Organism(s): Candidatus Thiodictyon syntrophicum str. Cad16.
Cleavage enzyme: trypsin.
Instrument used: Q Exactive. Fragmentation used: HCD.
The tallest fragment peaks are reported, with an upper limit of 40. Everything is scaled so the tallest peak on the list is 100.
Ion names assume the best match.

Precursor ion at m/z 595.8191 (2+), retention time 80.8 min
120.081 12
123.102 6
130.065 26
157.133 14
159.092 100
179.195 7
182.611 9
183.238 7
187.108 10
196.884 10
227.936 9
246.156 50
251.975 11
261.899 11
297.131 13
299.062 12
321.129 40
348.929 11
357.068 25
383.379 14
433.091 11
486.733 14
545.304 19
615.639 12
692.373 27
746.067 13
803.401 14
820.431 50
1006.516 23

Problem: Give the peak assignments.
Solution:
* 246.156 = y2
* 545.304 = y5
* 692.373 = y6
* 820.431 = y7
* 1006.516 = y8
* 803.401 = y7-NH3
* 157.133 = a2
* 120.081 = imm(F)
* 159.092 = imm(W)

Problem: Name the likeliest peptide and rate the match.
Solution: ALWQFIADAR (very high)